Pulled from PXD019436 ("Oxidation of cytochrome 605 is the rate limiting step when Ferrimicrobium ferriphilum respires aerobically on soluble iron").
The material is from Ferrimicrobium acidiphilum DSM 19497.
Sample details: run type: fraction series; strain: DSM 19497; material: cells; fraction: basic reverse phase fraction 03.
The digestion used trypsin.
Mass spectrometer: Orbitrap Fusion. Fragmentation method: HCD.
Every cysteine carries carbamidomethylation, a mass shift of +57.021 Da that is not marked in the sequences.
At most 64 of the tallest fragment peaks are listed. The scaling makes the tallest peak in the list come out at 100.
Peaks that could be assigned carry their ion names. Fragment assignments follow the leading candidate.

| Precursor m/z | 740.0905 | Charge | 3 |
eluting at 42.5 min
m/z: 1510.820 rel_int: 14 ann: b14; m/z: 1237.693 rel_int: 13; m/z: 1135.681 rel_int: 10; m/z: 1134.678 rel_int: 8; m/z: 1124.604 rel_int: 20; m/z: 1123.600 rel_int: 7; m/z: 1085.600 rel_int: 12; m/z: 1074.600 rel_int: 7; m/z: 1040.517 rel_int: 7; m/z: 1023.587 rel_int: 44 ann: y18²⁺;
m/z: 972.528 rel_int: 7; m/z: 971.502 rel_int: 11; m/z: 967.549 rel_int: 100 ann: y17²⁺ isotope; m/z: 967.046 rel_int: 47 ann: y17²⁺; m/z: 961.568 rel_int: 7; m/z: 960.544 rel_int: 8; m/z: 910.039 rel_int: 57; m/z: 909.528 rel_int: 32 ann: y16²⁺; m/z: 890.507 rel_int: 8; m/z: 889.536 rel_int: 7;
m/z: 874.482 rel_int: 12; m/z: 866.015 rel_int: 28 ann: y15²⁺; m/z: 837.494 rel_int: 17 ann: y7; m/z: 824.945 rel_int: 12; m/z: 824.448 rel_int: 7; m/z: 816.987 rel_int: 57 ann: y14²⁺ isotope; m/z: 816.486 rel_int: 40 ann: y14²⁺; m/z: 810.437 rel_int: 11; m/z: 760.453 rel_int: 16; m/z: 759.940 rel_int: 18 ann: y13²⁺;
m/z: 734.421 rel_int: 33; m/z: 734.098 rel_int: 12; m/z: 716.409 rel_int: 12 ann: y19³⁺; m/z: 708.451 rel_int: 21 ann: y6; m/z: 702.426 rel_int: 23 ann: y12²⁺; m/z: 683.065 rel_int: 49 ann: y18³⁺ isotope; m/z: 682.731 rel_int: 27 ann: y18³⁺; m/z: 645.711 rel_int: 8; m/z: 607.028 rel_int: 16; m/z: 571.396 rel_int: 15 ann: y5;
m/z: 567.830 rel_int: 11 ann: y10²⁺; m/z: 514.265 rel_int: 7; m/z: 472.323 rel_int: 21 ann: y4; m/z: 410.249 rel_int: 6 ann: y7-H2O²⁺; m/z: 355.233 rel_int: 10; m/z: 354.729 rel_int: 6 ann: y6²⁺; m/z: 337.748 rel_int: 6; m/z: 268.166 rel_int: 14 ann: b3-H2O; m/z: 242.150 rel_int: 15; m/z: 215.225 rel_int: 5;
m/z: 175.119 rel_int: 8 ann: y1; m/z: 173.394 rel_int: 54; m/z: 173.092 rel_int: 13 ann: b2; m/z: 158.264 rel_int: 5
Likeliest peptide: ATLDSVLDRLPSIEHVVVVR (very high, 99%)
Modifications: none
Formula: C98H168N28O30
Theoretical neutral mass: 2217.2481 Da
Precursor error: +0.7 ppm
Explained intensity: 60%
Observed mass: 2217.250 Da